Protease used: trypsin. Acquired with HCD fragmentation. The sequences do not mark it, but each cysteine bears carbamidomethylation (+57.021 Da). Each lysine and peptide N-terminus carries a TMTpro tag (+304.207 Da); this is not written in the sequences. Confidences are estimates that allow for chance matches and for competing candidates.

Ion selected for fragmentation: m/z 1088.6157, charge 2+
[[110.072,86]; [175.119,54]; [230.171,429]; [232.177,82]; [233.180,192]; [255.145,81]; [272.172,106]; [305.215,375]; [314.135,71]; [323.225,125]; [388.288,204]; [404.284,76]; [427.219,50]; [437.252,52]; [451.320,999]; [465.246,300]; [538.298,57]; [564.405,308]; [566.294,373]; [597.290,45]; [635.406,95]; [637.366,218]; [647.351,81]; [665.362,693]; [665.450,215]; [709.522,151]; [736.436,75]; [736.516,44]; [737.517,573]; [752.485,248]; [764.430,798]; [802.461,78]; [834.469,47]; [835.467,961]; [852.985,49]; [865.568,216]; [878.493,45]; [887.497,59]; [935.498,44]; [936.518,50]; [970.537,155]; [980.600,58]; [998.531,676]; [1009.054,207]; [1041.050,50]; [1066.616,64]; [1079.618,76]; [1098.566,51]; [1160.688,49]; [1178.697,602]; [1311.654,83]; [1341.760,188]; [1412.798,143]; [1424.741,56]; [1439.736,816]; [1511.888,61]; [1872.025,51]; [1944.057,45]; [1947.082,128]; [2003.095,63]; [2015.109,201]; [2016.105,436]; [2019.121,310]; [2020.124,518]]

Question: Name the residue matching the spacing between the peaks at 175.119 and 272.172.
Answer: Measured gap 97.053 versus residue mass 97.053: a match to proline (P).

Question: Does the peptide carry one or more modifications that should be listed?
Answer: No.

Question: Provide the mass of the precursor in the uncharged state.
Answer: 2175.217 Da, where the mass equals 2 times (m/z − 1.00728).

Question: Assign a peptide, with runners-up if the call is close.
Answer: KPMLYSFQTSLPR
Confidence in the match: 0.90

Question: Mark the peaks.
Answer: y1 (175.119), y2-NH3 (255.145), y2 (272.172), tag ion (305.215), a1 (709.522), b1 (737.517), b8^2+ (802.461), b9^2+ (852.985), b10-H2O^2+ (887.497), y8 (935.498), prec-H2O^2+ (1079.618), y9 (1098.566), y12 (1439.736)

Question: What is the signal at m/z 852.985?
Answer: You are looking at b9^2+ at m/z 852.985, which corresponds to the first 9 residues (KPMLYSFQT), charge 2+.

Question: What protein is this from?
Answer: Carnitine O-palmitoyltransferase 1, liver isoform (CPT1A, P50416, Homo sapiens), residues 161 to 173.